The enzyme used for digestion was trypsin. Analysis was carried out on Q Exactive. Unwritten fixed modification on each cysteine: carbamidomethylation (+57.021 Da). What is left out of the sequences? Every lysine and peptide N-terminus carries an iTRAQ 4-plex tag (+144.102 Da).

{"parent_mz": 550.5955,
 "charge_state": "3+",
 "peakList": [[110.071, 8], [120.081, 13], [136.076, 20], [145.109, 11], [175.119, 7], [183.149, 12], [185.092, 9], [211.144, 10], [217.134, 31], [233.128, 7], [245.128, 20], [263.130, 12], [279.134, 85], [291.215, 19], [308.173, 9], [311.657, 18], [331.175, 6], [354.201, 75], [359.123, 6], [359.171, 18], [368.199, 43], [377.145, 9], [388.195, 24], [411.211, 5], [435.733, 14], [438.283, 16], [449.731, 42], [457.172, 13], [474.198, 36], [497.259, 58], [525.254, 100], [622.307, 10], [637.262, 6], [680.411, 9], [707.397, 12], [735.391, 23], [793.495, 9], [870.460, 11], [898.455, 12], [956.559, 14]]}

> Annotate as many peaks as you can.
279.134 [y2], 331.175 [b2], 388.195 [b3], 525.254 [b4], 263.130 [b4++], 622.307 [b5], 311.657 [b5++], 735.391 [b6], 368.199 [b6++], 898.455 [b7], 449.731 [b7++], 637.262 [y5-H2O], 497.259 [a4], 707.397 [a6], 870.460 [a7], 183.149 [internal PL-CO], 211.144 [internal PL], 217.134 [internal PF-CO], 245.128 [internal PF], 359.171 [internal PFN], 377.145 [internal FND], 474.198 [internal PFND], 110.071 [imm(H)], 120.081 [imm(F)], 136.076 [imm(Y)], 145.109 [intact tag]

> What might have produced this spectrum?
DAGHPLYPFNDPY [near certain]

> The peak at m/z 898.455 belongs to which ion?
What appears at m/z 898.455 is b7, namely the first 7 residues (DAGHPLY), charge 1+.

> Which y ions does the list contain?
y2.